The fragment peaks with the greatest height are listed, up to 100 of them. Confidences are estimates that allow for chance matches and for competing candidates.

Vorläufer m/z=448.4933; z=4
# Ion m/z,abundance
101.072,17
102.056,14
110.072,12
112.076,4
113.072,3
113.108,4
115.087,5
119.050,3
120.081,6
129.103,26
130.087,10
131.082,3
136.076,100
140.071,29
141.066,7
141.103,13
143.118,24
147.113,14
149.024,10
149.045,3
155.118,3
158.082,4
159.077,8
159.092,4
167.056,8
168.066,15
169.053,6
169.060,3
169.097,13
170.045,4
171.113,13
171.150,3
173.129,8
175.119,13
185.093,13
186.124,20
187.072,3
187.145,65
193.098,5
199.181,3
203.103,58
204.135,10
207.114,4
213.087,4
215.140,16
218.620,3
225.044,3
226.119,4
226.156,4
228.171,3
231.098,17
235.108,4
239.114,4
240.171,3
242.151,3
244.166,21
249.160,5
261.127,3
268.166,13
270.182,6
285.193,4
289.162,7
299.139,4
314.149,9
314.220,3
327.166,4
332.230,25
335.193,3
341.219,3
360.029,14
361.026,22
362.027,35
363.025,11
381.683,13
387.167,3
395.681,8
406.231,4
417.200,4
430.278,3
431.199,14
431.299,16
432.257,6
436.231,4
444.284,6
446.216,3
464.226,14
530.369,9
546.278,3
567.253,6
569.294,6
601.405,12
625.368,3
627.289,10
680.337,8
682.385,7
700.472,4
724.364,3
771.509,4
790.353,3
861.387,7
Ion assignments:
101.072 → immonium Q
102.056 → immonium E
110.072 → immonium H
129.103 → y1-H2O
130.087 → y1-NH3
136.076 → immonium Y
147.113 → y1
203.103 → a2
213.087 → b2-H2O
231.098 → b2
242.151 → internal AVA
270.182 → internal VAV
314.220 → y2-H2O
327.166 → internal PQT
332.230 → y2
341.219 → internal AVAV
431.299 → y3
464.226 → internal PQTH
530.369 → y4
601.405 → y5
627.289 → internal PQTHY
700.472 → y6
771.509 → y7
790.353 → internal PQTHYY
Best hit: TEPQTHYYAVAVVK[+57.0215]K, probability 75%

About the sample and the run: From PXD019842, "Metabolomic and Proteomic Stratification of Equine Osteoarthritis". The biological source of the sample is Equus caballus. Sample details: material: synovial fluid; extract: native (no depletion). Cleavage enzyme: trypsin. Instrument | Q Exactive.